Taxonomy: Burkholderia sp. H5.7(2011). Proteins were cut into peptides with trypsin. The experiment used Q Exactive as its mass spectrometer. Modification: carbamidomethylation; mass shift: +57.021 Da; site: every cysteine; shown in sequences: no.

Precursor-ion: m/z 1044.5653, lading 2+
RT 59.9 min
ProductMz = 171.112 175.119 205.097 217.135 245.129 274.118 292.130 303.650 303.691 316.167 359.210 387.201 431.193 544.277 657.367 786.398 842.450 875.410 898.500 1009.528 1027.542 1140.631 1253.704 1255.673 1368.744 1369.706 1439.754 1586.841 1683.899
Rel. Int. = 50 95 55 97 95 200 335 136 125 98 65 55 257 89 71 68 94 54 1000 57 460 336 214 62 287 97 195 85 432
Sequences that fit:
1. FGSLPFADLLEPAIEIAER (0.99)
Chemical formula: C97H150N22O29
Calculated mass: 2087.0939 Da
Precursor error: +10.6 ppm
Matched intensity: 82%
Cleavages seen: 10 of 18
Observed mass: 2087.116 Da
Stretches of unproven order: F1-G2, F6-A7, P12-E18
Peak labels: 898.500 [y8], 1027.542 [y9], 1683.899 [y15], 1140.631 [y10], 292.130 [b3], 1368.744 [y12], 431.193 [PFAD internal], 1253.704 [y11], 274.118 [b3-H2O], 316.167 [PFA internal], 217.135 [PF-CO internal], 245.129 [PF internal], 175.119 [y1], 842.450 [y15++], 544.277 [PFADL internal], 1586.841 [y14], 1009.528 [y9-H2O], 387.201 [b4-H2O], 205.097 [b2]